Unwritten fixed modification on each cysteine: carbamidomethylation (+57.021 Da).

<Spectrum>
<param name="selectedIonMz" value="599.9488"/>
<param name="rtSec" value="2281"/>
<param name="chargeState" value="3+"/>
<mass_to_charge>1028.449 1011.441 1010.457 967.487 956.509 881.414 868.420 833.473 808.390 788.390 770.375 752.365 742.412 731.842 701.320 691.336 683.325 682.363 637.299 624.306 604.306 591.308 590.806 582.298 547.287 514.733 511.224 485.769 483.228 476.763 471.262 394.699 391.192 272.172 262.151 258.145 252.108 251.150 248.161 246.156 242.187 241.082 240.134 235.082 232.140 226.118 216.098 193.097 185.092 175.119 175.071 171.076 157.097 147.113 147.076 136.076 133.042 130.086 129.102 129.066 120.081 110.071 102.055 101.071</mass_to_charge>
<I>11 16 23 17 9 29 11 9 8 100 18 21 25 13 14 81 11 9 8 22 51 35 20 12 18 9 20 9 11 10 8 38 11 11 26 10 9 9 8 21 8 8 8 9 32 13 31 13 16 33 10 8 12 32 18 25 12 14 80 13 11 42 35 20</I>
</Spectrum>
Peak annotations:
175.119,y1
262.151,y2
391.192,y3
547.287,y5
604.306,y6
691.336,y7
788.390,y8
394.699,y8++
175.071,b2
511.224,b5
624.306,b6
752.365,b7
881.414,b8
1010.457,b9
770.375,y8-H2O
1028.449,y10-H2O
514.733,y10-H2O++
147.076,a2
483.228,a5
129.102,int(GV-CO)
157.097,int(GV)
185.092,int(PS)
216.098,int(SQ)
251.150,int(HL)
101.071,immonium Q
102.055,immonium E
110.071,immonium H
Leading candidate: SSQAHLQEEPSGGVESR
How sure: 0.99
PTMs: none
Molecular formula: C72H116N24O30
Monoisotopic mass: 1796.8289 Da
Error: -2.4 ppm
Bond coverage: 12 of 16
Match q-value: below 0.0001
Stretches of unproven order: Q3-H5, G13-V14

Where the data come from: The analysed material came from Dreissena rostriformis bugensis. Conditions of this sample: material: digestive gland. Digestion protease: trypsin. The data come from Q Exactive HF-X.